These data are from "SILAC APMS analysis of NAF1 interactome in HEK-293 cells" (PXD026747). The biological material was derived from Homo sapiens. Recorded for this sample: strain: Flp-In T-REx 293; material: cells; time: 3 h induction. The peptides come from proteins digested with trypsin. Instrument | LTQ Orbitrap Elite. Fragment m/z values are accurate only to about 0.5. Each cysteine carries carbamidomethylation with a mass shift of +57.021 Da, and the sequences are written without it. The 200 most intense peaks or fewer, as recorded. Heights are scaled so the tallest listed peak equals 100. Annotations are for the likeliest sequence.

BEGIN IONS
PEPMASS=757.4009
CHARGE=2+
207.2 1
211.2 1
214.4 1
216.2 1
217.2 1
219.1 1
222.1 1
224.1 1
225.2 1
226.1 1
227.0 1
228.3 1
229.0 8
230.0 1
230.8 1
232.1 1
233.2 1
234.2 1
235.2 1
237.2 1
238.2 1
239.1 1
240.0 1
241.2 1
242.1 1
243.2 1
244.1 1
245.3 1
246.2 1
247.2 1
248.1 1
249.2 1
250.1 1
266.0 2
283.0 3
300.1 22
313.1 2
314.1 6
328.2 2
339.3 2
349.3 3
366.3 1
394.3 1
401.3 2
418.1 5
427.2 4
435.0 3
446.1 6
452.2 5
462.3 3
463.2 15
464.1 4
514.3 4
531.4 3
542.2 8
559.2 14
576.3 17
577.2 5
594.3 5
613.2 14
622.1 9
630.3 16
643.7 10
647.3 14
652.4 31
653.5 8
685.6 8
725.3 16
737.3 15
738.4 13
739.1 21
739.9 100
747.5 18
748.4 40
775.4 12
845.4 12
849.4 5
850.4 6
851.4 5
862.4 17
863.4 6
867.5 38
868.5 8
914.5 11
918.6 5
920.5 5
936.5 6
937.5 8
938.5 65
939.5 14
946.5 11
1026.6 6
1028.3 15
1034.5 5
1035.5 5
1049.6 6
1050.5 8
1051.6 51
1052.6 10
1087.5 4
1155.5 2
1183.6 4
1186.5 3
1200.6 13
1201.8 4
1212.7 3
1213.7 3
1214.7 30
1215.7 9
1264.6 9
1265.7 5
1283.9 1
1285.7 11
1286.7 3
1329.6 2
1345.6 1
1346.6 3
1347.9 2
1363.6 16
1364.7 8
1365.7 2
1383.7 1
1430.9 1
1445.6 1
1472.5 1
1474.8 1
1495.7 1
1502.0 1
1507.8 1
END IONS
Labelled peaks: b2 229.0, b3-NH3 283.0, b3 300.1, y2 314.1, y3 427.2, b4-NH3 446.1, b4 463.2, b4 iso1 464.1, b5-NH3 559.2, b5 576.3, b5 iso1 577.2, b6-NH3 630.3, y11 2+ 643.7, b6 647.3, y5 652.4, y5 iso1 653.5, precursor-H2O 2+ 748.4, b7 775.4, b8-NH3 845.4, y7-H2O 849.4, y7-NH3 850.4, b8 862.4, b8 iso1 863.4, y7 867.5, y7 iso1 868.5, y8-H2O 920.5, y8 938.5, y8 iso1 939.5, y9-NH3 1034.5, y9 1051.6, y9 iso1 1052.6, b10 1087.5, b11-NH3 1183.6, b11 1200.6, b11 iso1 1201.8, y10 1214.7, y10 iso1 1215.7, y11 1285.7, y11 iso1 1286.7, b12-NH3 1346.6, b12 1363.6, b12 iso1 1364.7
Suggested sequence: NNAYLAQSPQLYK[Label:2H(4)]
Estimated confidence: very strong, 99%
Mods: a SILAC label on K13; Chemical formula: C68H100[2H]4N18O21; Precursor error: -0.1 ppm; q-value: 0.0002; Protein match: Aspartate--tRNA ligase, cytoplasmic (DARS1, P14868); Neutral mass: 1512.787 Da